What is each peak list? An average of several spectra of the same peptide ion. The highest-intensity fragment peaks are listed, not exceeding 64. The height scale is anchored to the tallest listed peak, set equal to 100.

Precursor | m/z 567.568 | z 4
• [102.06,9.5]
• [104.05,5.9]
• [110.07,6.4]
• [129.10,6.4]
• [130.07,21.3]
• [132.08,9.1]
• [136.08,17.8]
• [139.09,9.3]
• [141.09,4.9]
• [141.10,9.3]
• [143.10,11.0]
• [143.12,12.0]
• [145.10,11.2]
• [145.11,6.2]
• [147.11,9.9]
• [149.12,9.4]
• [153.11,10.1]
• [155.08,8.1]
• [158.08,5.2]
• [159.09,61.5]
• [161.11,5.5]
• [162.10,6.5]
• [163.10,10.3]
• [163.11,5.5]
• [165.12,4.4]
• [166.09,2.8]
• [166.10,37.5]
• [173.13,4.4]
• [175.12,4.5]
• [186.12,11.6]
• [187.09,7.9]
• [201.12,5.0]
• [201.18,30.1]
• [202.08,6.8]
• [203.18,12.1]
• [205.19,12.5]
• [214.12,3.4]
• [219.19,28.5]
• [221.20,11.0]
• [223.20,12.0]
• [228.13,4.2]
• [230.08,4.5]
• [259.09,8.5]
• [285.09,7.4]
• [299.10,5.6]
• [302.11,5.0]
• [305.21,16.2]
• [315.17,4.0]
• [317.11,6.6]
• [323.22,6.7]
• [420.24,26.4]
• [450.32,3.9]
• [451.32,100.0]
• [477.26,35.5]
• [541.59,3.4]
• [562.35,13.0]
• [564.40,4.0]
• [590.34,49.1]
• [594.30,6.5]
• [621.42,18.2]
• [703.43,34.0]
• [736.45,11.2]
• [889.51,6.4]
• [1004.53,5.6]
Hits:
1. (+304.21)-N(+0.98)GLLWDNSLNVDGIK(+304.21) - almost certain, 99%
Share of listed intensity explained: 52%
Bonds covered: 10 of 14
From protein: D-alanyl-D-alanine carboxypeptidase DacA (dacA, P0AEB2)
What each peak is:
• [102.06,9.5] ?
• [104.05,5.9] ?
• [110.07,6.4] ?
• [129.10,6.4] ?
• [130.07,21.3] ?
• [132.08,9.1] ?
• [136.08,17.8] ?
• [139.09,9.3] ?
• [141.09,4.9] ?
• [141.10,9.3] ?
• [143.10,11.0] ?
• [143.12,12.0] ?
• [145.10,11.2] ?
• [145.11,6.2] ?
• [147.11,9.9] ?
• [149.12,9.4] ?
• [153.11,10.1] ?
• [155.08,8.1] ?
• [158.08,5.2] ?
• [159.09,61.5] imm W
• [161.11,5.5] ?
• [162.10,6.5] ?
• [163.10,10.3] ?
• [163.11,5.5] ?
• [165.12,4.4] ?
• [166.09,2.8] ?
• [166.10,37.5] ?
• [173.13,4.4] SL-CO internal
• [175.12,4.5] ?
• [186.12,11.6] NV-CO internal
• [187.09,7.9] ?
• [201.12,5.0] SL internal
• [201.18,30.1] ?
• [202.08,6.8] NS internal
• [203.18,12.1] ?
• [205.19,12.5] ?
• [214.12,3.4] NV internal
• [219.19,28.5] ?
• [221.20,11.0] ?
• [223.20,12.0] ?
• [228.13,4.2] LN internal
• [230.08,4.5] DN internal
• [259.09,8.5] ?
• [285.09,7.4] ?
• [299.10,5.6] DNS-H2O internal
• [302.11,5.0] WD internal
• [305.21,16.2] tag ion
• [315.17,4.0] NSL internal
• [317.11,6.6] DNS internal
• [323.22,6.7] ?
• [420.24,26.4] b1
• [450.32,3.9] ?
• [451.32,100.0] y1
• [477.26,35.5] b2
• [541.59,3.4] ?
• [562.35,13.0] a3
• [564.40,4.0] y2
• [590.34,49.1] b3
• [594.30,6.5] ?
• [621.42,18.2] y3
• [703.43,34.0] b4
• [736.45,11.2] y4
• [889.51,6.4] b5
• [1004.53,5.6] b6

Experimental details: Organism: Escherichia coli. The data were collected using HCD fragmentation.